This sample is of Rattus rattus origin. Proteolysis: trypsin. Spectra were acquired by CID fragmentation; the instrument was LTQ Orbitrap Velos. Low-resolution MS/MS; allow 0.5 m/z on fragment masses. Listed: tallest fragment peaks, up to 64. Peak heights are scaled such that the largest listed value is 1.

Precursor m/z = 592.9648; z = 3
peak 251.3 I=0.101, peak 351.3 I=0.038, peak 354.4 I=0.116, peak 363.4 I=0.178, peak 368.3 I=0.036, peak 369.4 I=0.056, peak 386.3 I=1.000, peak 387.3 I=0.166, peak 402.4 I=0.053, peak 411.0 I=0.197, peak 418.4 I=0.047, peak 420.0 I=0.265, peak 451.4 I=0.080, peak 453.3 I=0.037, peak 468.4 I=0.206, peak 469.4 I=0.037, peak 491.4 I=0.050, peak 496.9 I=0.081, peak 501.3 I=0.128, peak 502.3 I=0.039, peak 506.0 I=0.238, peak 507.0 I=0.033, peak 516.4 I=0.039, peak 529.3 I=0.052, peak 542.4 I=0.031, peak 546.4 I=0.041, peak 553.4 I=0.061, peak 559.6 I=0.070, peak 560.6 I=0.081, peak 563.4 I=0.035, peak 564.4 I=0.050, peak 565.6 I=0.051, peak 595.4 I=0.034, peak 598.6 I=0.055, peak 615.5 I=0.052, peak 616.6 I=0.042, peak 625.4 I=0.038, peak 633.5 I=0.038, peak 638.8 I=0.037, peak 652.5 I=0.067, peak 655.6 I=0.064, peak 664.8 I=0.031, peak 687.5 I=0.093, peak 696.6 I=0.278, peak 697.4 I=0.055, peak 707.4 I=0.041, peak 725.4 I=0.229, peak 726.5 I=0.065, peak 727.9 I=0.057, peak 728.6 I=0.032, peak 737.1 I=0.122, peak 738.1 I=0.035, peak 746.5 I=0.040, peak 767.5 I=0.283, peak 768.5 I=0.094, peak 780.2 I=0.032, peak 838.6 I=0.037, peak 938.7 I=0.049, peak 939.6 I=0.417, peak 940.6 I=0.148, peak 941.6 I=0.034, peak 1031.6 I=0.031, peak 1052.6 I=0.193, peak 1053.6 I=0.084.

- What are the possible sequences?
  [iTRAQ8plex]-YLADGDLHSDGPGR (confident, 99%)

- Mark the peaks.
  251.3 y5^2+, 354.4 y7-18^2+, 363.4 y7^2+, 368.3 y4-18, 386.3 y4, 387.3 y4 iso1, 411.0 y8-18^2+, 420.0 y8^2+, 468.4 b1, 469.4 b1 iso1, 496.9 y10-18^2+, 501.3 y5, 502.3 y5 iso1, 506.0 y10^2+, 553.4 a2, 595.4 b8^2+, 652.5 b3, 655.6 y13^2+, 687.5 b10-18^2+, 696.6 b10^2+, 707.4 y7-18, 725.4 y7, 726.5 y7 iso1, 767.5 b4, 768.5 b4 iso1, 838.6 y8, 939.6 b6, 940.6 b6 iso1, 1052.6 b7, 1053.6 b7 iso1